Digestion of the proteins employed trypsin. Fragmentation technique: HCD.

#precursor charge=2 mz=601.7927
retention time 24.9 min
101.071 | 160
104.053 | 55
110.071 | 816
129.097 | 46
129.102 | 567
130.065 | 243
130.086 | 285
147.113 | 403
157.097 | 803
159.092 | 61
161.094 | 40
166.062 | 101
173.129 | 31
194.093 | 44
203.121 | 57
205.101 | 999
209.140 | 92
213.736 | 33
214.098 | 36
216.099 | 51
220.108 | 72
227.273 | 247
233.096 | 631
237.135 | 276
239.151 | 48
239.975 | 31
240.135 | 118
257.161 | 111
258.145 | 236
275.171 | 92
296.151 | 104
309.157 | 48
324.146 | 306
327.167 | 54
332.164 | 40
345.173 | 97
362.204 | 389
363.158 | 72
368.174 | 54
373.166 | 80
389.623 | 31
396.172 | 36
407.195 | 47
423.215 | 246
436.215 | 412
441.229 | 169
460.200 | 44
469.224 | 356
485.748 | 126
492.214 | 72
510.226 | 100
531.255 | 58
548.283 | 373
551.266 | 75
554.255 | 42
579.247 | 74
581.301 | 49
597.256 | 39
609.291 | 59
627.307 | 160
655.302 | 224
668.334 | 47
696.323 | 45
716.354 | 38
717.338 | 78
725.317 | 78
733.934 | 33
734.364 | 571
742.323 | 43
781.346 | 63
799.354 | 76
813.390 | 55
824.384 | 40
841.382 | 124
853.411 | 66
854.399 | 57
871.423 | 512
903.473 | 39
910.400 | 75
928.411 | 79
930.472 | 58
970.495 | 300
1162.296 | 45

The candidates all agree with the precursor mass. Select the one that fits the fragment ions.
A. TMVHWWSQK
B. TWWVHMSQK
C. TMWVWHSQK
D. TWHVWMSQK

Answer: A, TMVHWWSQK. b and y ions matched in the spectrum: 16 for A, 6 for B, 9 for C and 6 for D.

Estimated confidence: 99%
Explained peaks: 101.071 -> immonium Q, 104.053 -> immonium M, 110.071 -> immonium H, 129.102 -> y(1)-H2O, 130.086 -> y(1)-NH3, 147.113 -> y(1), 159.092 -> immonium W, 205.101 -> a(2), 209.140 -> internal VH-CO, 216.099 -> internal SQ, 233.096 -> b(2), 237.135 -> internal VH, 257.161 -> y(2)-H2O, 258.145 -> y(2)-NH3, 275.171 -> y(2), 296.151 -> internal HW-CO, 324.146 -> internal HW, 332.164 -> b(3), 345.173 -> y(3)-NH3, 362.204 -> y(3), 368.174 -> internal MVH, 373.166 -> internal WW, 423.215 -> internal VHW, 436.215 -> y(6)^2, 441.229 -> a(4), 460.200 -> internal WWS, 469.224 -> b(4), 485.748 -> y(7)^2, 510.226 -> internal HWW, 531.255 -> y(4)-NH3, 548.283 -> y(4), 551.266 -> y(8)^2, 554.255 -> internal MVHW, 597.256 -> internal HWWS, 609.291 -> internal VHWW, 627.307 -> a(5), 655.302 -> b(5), 716.354 -> y(5)-H2O, 717.338 -> y(5)-NH3, 734.364 -> y(5), 813.390 -> a(6), 841.382 -> b(6), 853.411 -> y(6)-H2O, 854.399 -> y(6)-NH3, 871.423 -> y(6), 910.400 -> b(7)-H2O, 928.411 -> b(7), 970.495 -> y(7)